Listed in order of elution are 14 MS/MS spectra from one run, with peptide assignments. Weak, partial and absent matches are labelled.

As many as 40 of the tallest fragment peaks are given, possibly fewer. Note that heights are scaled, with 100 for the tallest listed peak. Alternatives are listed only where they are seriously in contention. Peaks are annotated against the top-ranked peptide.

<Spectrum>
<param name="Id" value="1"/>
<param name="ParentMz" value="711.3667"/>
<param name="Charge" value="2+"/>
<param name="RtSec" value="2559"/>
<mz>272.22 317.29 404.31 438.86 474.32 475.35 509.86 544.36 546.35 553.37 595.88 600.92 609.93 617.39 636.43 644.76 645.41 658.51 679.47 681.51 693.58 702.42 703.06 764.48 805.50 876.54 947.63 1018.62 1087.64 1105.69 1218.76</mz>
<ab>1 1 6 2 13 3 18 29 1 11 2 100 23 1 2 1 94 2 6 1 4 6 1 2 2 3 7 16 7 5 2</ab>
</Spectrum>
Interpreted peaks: y4 at 404.31, y5 at 475.35, y8 at 764.48, b4 at 658.51, b5 at 805.50, b6 at 876.54, b7 at 947.63, b8 at 1018.62, b10 at 1218.76, parent-18^2 at 702.42
Top candidate: (tmt)-SQNVM(ox)AAASIAN (prob. 0.90)
Precursor error: +0.4 ppm
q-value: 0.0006
Specificity: one end was not made by the enzyme

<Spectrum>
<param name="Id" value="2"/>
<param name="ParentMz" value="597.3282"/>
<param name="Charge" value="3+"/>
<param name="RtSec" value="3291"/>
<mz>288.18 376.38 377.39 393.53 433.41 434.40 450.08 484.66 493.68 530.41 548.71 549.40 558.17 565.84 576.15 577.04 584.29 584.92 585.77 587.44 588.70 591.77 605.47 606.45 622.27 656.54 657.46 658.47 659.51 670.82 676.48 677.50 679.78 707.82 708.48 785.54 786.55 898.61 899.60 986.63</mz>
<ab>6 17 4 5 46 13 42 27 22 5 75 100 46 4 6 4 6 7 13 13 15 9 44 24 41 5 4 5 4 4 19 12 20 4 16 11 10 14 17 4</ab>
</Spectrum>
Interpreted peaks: y1 at 376.38, y2 at 433.41, y4 at 605.47, y5 at 676.48, b5 at 656.54, b6 at 785.54, b7 at 898.61, b7^2 at 450.08, b8^2 at 493.68, b9^2 at 558.17, b11^2 at 622.27, b12^2 at 679.78, y3-18 at 530.41, y4-18 at 587.44, y5-18 at 658.47, b8-18^2 at 484.66, parent-18^3 at 591.77, y1 13C at 377.39, y2 13C at 434.40
Top candidate: (tmt)-AVQGAELSEAGN(deam)GK(tmt) (prob. 0.95)
Precursor error: +0.2 ppm
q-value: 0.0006

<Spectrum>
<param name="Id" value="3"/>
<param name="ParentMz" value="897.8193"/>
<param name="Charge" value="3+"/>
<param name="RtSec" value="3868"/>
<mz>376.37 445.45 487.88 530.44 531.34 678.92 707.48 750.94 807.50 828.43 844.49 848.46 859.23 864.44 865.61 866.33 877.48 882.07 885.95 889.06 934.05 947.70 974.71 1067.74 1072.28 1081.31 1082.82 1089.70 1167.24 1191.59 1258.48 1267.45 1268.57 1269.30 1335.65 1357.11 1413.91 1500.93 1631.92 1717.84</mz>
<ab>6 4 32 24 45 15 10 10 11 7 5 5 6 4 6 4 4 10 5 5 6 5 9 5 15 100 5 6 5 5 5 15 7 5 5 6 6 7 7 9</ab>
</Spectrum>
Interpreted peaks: y1 at 376.37, y3 at 530.44, y5 at 974.71, y5^2 at 487.88, y6 at 1089.70, y9^2 at 678.92, y10 at 1413.91, y10^2 at 707.48, y11 at 1500.93, y11^2 at 750.94, y12^2 at 807.50, y18^2 at 1081.31, y20^2 at 1167.24, b3 at 531.34, b10 at 1191.59, b12 at 1335.65, b16 at 1717.84, y18-18^2 at 1072.28
Top candidate: (tmt)-EGN(deam)GTSNSTLSGPGLDSK(tmt)PGK(tmt) (prob. 0.90)
Precursor error: +1.1 ppm
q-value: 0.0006

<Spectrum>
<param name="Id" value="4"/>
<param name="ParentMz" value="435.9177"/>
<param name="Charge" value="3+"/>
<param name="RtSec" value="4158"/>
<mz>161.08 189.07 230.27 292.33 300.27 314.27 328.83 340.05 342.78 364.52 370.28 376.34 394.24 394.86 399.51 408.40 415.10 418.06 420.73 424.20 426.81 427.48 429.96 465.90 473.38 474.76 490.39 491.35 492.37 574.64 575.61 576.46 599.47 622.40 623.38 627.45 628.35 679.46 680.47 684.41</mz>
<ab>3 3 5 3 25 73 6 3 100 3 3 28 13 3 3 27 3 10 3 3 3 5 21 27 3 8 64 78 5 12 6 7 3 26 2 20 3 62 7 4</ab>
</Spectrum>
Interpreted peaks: y1 at 376.34, y2 at 491.35, y3 at 622.40, y4 at 679.46, b2 at 490.39, b3 at 627.45, b3^2 at 314.27, b4 at 684.41, b4^2 at 342.78, b5^2 at 408.40, b6^2 at 465.90, a3 at 599.47, parent-18^3 at 429.96, y2 13C at 492.37, y3 13C at 623.38, b3 13C at 628.35, y4 13C at 680.47
Top candidate: (tmt)-LFHGMDK(tmt) (prob. 0.99)
Precursor error: -0.3 ppm
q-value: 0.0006
Specificity: one end was not made by the enzyme

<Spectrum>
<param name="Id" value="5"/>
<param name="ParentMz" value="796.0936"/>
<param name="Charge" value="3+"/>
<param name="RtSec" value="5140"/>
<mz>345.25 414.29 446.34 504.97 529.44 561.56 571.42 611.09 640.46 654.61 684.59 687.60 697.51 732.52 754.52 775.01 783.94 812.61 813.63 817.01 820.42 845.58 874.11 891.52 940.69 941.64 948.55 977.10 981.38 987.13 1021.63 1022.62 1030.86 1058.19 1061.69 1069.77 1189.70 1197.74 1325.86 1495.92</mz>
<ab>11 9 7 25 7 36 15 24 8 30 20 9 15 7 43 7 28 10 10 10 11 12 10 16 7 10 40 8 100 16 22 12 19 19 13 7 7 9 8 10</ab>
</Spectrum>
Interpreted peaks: y4 at 414.29, y6 at 640.46, y7 at 697.51, y8 at 754.52, y9 at 891.52, y9^2 at 446.34, y10 at 948.55, y11 at 1061.69, y12 at 1189.70, y19^2 at 1021.63, b1 at 345.25, b3 at 571.42, b4 at 684.59, b5 at 812.61, b6 at 941.64, b7 at 1069.77, b8 at 1197.74, b9 at 1325.86, b11 at 1495.92, b12^2 at 817.01, b13^2 at 845.58, b14^2 at 874.11, b16^2 at 987.13, b18^2 at 1058.19
Top candidate: (tmt)-DILLQQ(deam)QQQLGHGGPEAAPR (prob. 0.35); else (tmt)-DILLQQQ(deam)QQLGHGGPEAAPR (prob. 0.30); else (tmt)-DILLQ(deam)QQQQLGHGGPEAAPR (prob. 0.20); else (tmt)-DILLQQQQ(deam)QLGHGGPEAAPR (prob. 0.10)
The doubt is over which residue is modified.

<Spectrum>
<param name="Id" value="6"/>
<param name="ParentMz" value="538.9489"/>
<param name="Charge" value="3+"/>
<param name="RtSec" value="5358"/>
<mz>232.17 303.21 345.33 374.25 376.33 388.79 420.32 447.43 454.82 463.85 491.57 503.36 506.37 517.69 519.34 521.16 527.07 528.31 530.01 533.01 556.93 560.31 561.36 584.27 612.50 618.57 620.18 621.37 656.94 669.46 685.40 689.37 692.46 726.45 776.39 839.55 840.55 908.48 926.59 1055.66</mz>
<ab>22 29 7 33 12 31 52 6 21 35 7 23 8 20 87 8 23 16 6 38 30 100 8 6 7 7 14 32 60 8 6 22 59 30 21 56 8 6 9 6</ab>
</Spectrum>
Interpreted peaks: y2 at 232.17, y3 at 303.21, y4 at 374.25, y5 at 503.36, y6 at 560.31, y7 at 689.37, y7^2 at 345.33, y8 at 776.39, y8^2 at 388.79, b2 at 506.37, b3 at 669.46, b4 at 726.45, b5 at 839.55, b5^2 at 420.32, b6 at 926.59, b6^2 at 463.85, b7 at 1055.66, b8^2 at 556.93, b9^2 at 621.37, b10^2 at 656.94, b11^2 at 692.46, b6-18 at 908.48, b6-18^2 at 454.82, b7-18^2 at 519.34, b9-18^2 at 612.50, parent-18^3 at 533.01, y6 13C at 561.36, b5 13C at 840.55
Top candidate: (tmt)-LYYGLSEGEAAGR (prob. 0.99)
Precursor error: -0.2 ppm
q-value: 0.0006

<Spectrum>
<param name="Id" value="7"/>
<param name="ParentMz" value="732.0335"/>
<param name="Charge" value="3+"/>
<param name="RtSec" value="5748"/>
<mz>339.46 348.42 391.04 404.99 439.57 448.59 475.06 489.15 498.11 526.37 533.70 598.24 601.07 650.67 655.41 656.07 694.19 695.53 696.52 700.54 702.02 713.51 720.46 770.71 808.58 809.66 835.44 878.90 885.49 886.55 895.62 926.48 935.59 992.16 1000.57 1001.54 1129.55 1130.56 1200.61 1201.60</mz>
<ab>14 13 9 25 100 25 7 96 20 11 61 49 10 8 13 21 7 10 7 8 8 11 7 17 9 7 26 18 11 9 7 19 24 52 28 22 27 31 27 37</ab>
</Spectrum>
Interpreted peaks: y5 at 526.37, y6 at 655.41, y8 at 885.49, y9 at 1000.57, y10 at 1129.55, y11 at 1200.61, y11^2 at 601.07, y12^2 at 650.67, y13^2 at 694.19, b4 at 695.53, b4^2 at 348.42, b5 at 808.58, b5^2 at 404.99, b6 at 895.62, b6^2 at 448.59, b7^2 at 498.11, b8^2 at 533.70, b9^2 at 598.24, b12^2 at 770.71, b14^2 at 878.90, b4-18^2 or a1 at 339.46, y4 or b6-18^2 at 439.57, y9 13C at 1001.54
Top candidate: (tmt)-HISQISVAEDDDESLLGH (prob. 0.99)
Precursor error: +1.6 ppm
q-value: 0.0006
Specificity: one end was not made by the enzyme

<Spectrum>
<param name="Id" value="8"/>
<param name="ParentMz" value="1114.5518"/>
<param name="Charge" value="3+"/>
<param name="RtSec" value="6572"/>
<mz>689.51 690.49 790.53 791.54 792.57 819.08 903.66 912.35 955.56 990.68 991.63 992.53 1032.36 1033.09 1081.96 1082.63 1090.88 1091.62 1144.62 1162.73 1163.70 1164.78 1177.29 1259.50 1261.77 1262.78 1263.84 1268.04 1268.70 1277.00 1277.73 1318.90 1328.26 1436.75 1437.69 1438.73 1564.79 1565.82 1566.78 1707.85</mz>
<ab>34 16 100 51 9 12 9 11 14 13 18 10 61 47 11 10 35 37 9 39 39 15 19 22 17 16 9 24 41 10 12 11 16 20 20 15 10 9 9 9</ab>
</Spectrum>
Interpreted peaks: y4 at 689.51, y5 at 790.53, y6 at 903.66, y7 at 990.68, y9 at 1162.73, y10 at 1261.77, b6 at 991.63, b11 at 1436.75, b12 at 1564.79, b19^2 at 1090.88, b23^2 at 1277.00, y9-18 at 1144.62, b18-18^2 at 1032.36, y4 13C at 690.49, y5 13C at 791.54, b6 13C at 992.53, y10 13C at 1262.78, b11 13C at 1437.69, b12 13C at 1565.82
Top candidate: (tmt)-IC(cam)EEETGSTSIQAADSTAVN(deam)GSITPTDK(tmt) (prob. 0.80); else something unlisted (prob. 0.20)

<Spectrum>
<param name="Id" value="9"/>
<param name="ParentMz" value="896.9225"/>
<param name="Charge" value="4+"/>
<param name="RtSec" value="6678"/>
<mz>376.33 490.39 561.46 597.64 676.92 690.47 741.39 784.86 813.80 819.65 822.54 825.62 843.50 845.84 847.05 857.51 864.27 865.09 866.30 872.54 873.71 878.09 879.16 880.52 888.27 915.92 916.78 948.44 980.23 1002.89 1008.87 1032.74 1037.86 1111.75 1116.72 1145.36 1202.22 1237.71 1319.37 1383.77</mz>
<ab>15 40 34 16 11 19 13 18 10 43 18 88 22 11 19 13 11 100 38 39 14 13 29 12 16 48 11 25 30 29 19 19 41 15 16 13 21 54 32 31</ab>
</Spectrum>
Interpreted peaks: y1 at 376.33, y2 at 490.39, y3 at 561.46, y4 at 690.47, y5 at 819.65, y6 at 948.44, y7 at 1111.75, y14^2 at 878.09, b8^2 at 597.64, b12^2 at 741.39, b13^2 at 784.86, b15^2 at 915.92, b16^2 at 980.23, b17^2 at 1037.86, b19^2 at 1116.72, b20^2 at 1145.36, b21^2 at 1202.22, b22^2 at 1237.71, b23^2 at 1319.37, b24^2 at 1383.77, b5-17 at 843.50, b14-18^2 at 857.51
Top candidate: (tmt)-YC(cam)GHLYGLGSGSSYVQN(deam)GTGNAYEEEANK(tmt) (prob. 0.95)
Precursor error: +1.2 ppm

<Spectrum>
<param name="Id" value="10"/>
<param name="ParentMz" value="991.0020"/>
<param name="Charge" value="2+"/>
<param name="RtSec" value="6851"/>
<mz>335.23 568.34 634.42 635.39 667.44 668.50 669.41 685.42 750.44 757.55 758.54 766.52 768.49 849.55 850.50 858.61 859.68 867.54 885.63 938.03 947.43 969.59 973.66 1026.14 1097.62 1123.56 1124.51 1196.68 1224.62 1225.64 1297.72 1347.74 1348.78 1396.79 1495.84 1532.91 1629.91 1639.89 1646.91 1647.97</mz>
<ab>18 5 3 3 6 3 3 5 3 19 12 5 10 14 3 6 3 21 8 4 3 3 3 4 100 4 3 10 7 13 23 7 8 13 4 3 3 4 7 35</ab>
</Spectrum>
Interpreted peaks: y2 at 335.23, y5 at 634.42, y8 at 969.59, y10 at 1123.56, y11 at 1224.62, b5 at 757.55, b6 at 858.61, b11 at 1347.74, b14 at 1646.91, b14-17 at 1629.91, b5 13C at 758.54, b6 13C at 859.68, y10 13C at 1124.51
Top candidate: (tmt)-LTVVDTPGYGDAIN(deam)C(cam)R (prob. 0.80); else something unlisted (prob. 0.20)

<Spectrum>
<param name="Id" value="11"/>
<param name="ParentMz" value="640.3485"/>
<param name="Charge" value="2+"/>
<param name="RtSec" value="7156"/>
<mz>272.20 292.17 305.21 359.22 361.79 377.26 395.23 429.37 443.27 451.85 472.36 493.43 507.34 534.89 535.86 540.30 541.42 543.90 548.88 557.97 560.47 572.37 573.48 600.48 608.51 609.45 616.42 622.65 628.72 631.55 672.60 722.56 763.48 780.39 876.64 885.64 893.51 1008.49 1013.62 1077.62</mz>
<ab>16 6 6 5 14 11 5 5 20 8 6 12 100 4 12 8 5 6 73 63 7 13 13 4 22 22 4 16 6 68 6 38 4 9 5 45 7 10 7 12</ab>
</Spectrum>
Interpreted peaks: y3 at 395.23, b1 at 359.22, b2 at 472.36, b3 at 609.45, b4 at 722.56, b4^2 at 361.79, b5 at 885.64, b5^2 at 443.27, b6 at 1013.62, b6^2 at 507.34, b7^2 at 557.97, y3-18 at 377.26, y4-18 at 540.30, parent-18^2 at 631.55
Top candidate: (tmt)-EIHLYQTF (prob. 0.99)
Precursor error: +1.0 ppm
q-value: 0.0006
Specificity: one end was not made by the enzyme

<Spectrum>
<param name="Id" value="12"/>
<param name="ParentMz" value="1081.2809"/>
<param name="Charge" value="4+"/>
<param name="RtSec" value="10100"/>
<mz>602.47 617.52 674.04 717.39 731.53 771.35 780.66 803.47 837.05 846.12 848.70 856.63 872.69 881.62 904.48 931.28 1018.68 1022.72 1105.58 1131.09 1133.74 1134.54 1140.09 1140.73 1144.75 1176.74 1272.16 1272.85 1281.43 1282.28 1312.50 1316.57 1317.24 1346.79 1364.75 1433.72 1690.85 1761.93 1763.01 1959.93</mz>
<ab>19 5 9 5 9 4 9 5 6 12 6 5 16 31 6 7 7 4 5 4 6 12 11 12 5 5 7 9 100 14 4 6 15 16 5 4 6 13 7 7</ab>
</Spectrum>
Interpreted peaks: y3 at 602.47, y4 at 731.53, y7 at 1018.68, y8 at 1105.58, y19^2 at 1140.09, y22^2 at 1281.43, b5 at 803.47, b6 at 904.48, b9 at 1176.74, b10^2 at 617.52, b11 at 1346.79, b11^2 at 674.04, b12 at 1433.72, b12^2 at 717.39, b15 at 1690.85, b15^2 at 846.12, b16 at 1761.93, b16^2 at 881.62, b19^2 at 1022.72, b21^2 at 1144.75, y19-18^2 at 1131.09, b16 13C at 1763.01
Top candidate: (tmt)-N(deam)GQC(cam)LTGTNGISSGLAPGQPFPSSQGSLC(cam)ISGTEEPEK(tmt) (prob. 0.75); else (tmt)-NGQC(cam)LTGTN(deam)GISSGLAPGQPFPSSQGSLC(cam)ISGTEEPEK(tmt) (prob. 0.05); else (tmt)-NGQ(deam)C(cam)LTGTNGISSGLAPGQPFPSSQGSLC(cam)ISGTEEPEK(tmt) (prob. 0.05); else something unlisted (prob. 0.15)
The doubt is over which residue is modified.

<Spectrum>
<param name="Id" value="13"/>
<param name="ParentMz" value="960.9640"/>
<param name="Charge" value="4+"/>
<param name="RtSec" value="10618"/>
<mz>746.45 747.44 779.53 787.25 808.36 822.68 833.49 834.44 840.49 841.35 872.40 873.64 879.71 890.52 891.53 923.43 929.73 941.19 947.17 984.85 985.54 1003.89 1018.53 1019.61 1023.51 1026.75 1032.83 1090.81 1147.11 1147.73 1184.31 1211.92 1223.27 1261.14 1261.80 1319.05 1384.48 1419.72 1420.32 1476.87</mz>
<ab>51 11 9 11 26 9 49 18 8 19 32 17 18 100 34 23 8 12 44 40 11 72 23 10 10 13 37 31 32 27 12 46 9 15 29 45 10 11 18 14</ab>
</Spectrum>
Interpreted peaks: y6 at 746.45, y7 at 833.49, y8 at 890.52, y13 at 1419.72, b7 at 1018.53, b17^2 at 1026.75, b19^2 at 1090.81, b20^2 at 1147.11, b21^2 at 1211.92, b22^2 at 1261.14, b23^2 at 1319.05, b24^2 at 1384.48, y9-18 at 985.54, b13^2 or y15-18^2 at 822.68, y6 13C at 747.44, y7 13C at 834.44, y8 13C at 891.53, b7 13C at 1019.61
Top candidate: (tmt)-EMQVTEAPVTQEAVN(deam)GHGALEVDMALGSPEMDVR (prob. 0.40); else (tmt)-EMQVTEAPVTQ(deam)EAVNGHGALEVDMALGSPEMDVR (prob. 0.15); else something unlisted (prob. 0.45)
The doubt is over which residue is modified.

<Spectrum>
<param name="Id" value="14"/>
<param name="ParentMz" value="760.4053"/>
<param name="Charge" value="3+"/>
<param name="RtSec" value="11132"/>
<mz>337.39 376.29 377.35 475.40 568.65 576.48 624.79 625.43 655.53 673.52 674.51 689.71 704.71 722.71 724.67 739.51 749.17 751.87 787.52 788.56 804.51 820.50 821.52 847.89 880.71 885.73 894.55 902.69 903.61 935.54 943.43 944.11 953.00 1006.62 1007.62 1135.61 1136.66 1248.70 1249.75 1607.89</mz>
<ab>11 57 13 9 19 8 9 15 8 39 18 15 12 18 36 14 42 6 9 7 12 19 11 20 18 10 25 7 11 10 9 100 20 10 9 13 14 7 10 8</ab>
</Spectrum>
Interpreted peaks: y1 at 376.29, y2 at 475.40, y3 at 576.48, y4 at 673.52, y4^2 at 337.39, y5 at 788.56, y6 at 902.69, b6 at 820.50, b7 at 1006.62, b8 at 1135.61, b8^2 at 568.65, b9 at 1248.70, b9^2 at 624.79, b10^2 at 689.71, y4-18 at 655.53, b15-18^2 at 943.43, y1 13C at 377.35, y4 13C at 674.51, b6 13C at 821.52
Top candidate: (tmt)-GFSEGLWEIENN(deam)PTVK(tmt) (prob. 0.50); else (tmt)-GFSEGLWEIEN(deam)NPTVK(tmt) (prob. 0.45)
The doubt is over which residue is modified.

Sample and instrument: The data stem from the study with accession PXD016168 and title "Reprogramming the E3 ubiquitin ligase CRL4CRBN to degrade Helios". Source species: Homo sapiens. The sample: run type: fraction series; strain: Jurkat; material: cells; health: T-cell acute lymphoblastic leukemia cell line; time: 4 hours; tmt channels: vehicle (DMSO) x3, ALV1 1 µM, ALV2 1 µM; fraction: 20. Proteins were proteolysed with trypsin. These are CID spectra acquired on Orbitrap Fusion Lumos. Fragments were measured at unit resolution, so match them within 0.5 m/z.